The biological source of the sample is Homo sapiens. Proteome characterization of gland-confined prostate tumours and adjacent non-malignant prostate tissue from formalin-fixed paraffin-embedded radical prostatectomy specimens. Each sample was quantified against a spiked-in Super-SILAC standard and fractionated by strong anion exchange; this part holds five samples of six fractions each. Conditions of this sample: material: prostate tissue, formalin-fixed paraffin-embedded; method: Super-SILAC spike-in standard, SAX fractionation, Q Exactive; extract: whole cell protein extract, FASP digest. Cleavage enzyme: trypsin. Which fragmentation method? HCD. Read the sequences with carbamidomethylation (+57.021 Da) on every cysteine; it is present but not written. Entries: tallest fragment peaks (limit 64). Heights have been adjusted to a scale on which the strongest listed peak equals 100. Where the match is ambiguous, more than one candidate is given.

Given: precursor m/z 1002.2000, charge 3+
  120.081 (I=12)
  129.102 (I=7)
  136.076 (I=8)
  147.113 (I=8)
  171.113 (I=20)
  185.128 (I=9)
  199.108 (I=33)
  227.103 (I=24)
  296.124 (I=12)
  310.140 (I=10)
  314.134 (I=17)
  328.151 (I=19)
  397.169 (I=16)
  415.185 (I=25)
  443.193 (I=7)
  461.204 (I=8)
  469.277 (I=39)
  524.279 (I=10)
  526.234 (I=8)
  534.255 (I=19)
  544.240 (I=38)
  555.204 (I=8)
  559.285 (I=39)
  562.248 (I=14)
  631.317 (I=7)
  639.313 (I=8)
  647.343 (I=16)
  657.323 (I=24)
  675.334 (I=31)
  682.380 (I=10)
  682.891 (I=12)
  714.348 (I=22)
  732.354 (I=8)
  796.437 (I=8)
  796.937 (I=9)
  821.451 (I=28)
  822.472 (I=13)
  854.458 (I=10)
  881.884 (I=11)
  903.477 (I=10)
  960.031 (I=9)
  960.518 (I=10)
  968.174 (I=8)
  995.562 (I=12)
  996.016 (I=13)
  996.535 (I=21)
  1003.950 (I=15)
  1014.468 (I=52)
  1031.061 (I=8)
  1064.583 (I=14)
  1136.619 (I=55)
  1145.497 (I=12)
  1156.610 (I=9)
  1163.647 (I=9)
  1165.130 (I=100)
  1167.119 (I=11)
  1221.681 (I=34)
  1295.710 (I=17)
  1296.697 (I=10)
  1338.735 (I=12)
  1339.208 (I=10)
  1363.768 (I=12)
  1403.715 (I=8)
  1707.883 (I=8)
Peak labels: 147.113 [y1] | 469.277 [y5] | 821.451 [y9] | 1064.583 [y11] | 1163.647 [y12] | 1363.768 [y14] | 682.380 [y14(2+)] | 796.437 [y16(2+)] | 903.477 [y18(2+)] | 960.031 [y19(2+)] | 995.562 [y20(2+)] | 1031.061 [y21(2+)] | 1136.619 [y23(2+)] | 1165.130 [y24(2+)] | 1221.681 [y25(2+)] | 1338.735 [y27(2+)] | 199.108 [b2] | 328.151 [b3] | 415.185 [b4] | 562.248 [b5] | 675.334 [b6] | 732.354 [b7] | 129.102 [y1-H2O] | 960.518 [y10-NH3] | 524.279 [y11-NH3(2+)] | 1156.610 [y24-NH3(2+)] | 310.140 [b3-H2O] | 397.169 [b4-H2O] | 544.240 [b5-H2O] | 657.323 [b6-H2O] | 714.348 [b7-H2O] | 171.113 [a2] | 534.255 [a5] | 647.343 [a6] | 185.128 [internal AL] | 227.103 [internal PE] | 296.124 [internal PES-H2O] | 314.134 [internal PES] | 461.204 [internal PESF] | 120.081 [immonium F] | 796.937 [y16(2+) isotope]
Candidate: TPESFLGPNAALVDLDSLVSRPGPTPPGAK selected as M+1, probability 90%
Mods: none
Elemental formula: C134H215N35O43
Calculated mass: 3002.5713 Da